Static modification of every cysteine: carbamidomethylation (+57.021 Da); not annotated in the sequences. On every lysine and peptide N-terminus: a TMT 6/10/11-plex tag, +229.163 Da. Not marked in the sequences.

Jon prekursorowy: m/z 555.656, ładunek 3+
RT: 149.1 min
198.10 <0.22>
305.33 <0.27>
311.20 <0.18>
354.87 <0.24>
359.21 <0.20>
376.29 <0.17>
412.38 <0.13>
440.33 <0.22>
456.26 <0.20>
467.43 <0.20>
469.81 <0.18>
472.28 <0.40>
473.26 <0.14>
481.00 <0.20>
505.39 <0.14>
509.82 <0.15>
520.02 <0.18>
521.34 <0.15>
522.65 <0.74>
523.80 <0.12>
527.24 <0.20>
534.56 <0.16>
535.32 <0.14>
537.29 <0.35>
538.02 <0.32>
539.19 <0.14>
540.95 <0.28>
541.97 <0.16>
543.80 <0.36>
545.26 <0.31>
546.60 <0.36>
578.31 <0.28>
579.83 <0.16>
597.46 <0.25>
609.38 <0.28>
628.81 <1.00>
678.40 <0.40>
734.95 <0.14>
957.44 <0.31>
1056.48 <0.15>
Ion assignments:
mz,ion
359.21,y3 +IAR
472.28,y4 +I
609.38,y5 +H
305.33,y5^2
354.87,y6^2 +V
412.38,y7^2 +D
469.81,y8^2 +D
527.24,y9^2 +N(+0.98)
456.26,b2 +LL
957.44,b7
1056.48,b8 +V
597.46,b9^2 +H
537.29,b3-H2O
473.26,y4 13C
Top hit: LLVGN(+0.98)DDVHIIAR, 98%
Explained intensity: 32% | Taxon: Mus musculus | Measured neutral mass: 1663.946 Da

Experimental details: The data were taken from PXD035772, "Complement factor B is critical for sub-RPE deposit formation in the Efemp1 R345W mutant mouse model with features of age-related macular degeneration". This one is from Mus musculus. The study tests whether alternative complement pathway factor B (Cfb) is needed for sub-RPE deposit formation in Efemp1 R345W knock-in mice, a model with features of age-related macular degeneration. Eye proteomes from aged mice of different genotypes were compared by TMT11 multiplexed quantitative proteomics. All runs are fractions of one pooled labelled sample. The digestion used trypsin. Instrument = Orbitrap Fusion Lumos; fragmentation = CID. Fragment masses are of low resolution, good to about 0.5 m/z.